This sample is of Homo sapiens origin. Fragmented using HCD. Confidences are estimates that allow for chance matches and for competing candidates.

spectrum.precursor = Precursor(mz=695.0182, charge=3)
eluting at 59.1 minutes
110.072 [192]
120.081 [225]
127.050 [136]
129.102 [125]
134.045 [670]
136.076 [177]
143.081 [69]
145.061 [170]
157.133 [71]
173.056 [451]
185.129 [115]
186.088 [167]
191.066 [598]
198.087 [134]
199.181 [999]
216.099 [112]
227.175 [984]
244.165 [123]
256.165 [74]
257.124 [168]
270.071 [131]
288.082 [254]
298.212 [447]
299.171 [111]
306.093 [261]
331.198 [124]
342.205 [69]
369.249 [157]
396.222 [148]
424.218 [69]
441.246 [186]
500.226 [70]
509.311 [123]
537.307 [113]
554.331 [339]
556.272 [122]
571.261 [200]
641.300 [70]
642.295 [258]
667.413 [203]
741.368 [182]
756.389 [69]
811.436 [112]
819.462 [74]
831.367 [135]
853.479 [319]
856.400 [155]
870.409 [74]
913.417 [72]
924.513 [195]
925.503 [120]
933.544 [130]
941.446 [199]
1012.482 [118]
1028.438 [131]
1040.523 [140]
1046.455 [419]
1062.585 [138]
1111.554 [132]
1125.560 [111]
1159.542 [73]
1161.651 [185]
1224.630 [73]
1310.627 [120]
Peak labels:
m/z 134.045: y1 +D
m/z 191.066: y2 +G
m/z 306.093: y3 +D
m/z 831.367: y8
m/z 1046.455: y10 +SQ
m/z 1159.542: y11 +L
m/z 227.175: b2 +LL
m/z 298.212: b3 +A
m/z 369.249: b4 +A
m/z 554.331: b6 +GQ
m/z 667.413: b7 +L
m/z 853.479: b9 +AD
m/z 924.513: b10 +A
m/z 173.056: y2-H2O
m/z 288.082: y3-H2O
m/z 1028.438: y10-H2O
m/z 571.261: y11-H2O++
m/z 537.307: b6-NH3
m/z 199.181: a2
m/z 143.081: AA internal
m/z 157.133: LA-CO internal
m/z 185.129: LA internal
m/z 186.088: GQ internal
m/z 198.087: SQ-H2O internal
m/z 216.099: SQ internal
m/z 256.165: LAA internal
m/z 257.124: AGQ internal
m/z 299.171: GQL internal
m/z 500.226: SQFH internal
m/z 110.072: H immonium
m/z 120.081: F immonium
Match: LLAAGQLADALSQFHAAVDGD
Estimated probability: 99%
Modified residues: none | Precursor mass error: -2.6 ppm | Share of listed intensity explained: 67% | Protein match: DnaJ homolog subfamily C member 3 (DNAJC3, Q13217) | Protein positions: 47-67 | Protein's organism: Homo sapiens | Measured neutral mass: 2082.033 Da